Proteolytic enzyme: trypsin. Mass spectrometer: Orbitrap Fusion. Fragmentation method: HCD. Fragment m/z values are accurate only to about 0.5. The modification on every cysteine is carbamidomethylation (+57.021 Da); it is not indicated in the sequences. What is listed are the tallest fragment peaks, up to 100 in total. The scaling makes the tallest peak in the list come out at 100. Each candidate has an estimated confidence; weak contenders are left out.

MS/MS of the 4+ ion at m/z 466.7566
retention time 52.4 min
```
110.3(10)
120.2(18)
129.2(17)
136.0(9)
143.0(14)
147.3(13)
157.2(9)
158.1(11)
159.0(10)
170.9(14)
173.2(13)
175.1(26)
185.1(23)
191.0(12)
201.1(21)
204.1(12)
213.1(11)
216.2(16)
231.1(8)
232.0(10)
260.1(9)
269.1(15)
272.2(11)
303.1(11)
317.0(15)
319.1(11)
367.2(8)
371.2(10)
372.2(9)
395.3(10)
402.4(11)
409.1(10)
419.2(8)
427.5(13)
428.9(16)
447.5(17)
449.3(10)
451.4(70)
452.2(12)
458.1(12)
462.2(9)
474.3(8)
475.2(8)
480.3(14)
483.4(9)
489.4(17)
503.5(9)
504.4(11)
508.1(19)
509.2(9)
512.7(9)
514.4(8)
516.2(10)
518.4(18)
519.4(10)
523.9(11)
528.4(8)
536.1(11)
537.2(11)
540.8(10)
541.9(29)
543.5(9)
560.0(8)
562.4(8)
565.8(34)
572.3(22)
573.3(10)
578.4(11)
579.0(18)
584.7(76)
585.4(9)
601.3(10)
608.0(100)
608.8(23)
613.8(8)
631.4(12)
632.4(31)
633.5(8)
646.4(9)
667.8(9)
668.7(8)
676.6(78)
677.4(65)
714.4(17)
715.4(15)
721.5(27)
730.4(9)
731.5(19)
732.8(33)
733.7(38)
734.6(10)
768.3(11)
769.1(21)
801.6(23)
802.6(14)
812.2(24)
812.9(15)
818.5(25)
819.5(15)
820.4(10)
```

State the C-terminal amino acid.
Residue: arginine (R).

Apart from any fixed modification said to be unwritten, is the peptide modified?
No, none.

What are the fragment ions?
y1 = 175.1, y3 = 317.0, y6 = 646.4, y9²⁺ = 508.1, y10²⁺ = 572.3, y11²⁺ = 608.0, y12²⁺ = 676.6, y13²⁺ = 732.8, y16³⁺ = 565.8, y17³⁺ = 584.7, b8 = 721.5, b7-H2O = 632.4, y12³⁺ or y8²⁺ = 451.4, b7-H2O+i = 633.5

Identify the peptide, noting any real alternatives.
IGASALHAELVRAEEAAR, 99%

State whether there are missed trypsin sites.
Number missed: 1, directly after R12.

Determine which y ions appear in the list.
y1, y3, y6, y9, y10, y11, y12, y13, y16 and y17.

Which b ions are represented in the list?
b8.

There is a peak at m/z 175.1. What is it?
m/z 175.1 represents y1, namely the last residue (R), charge 1+.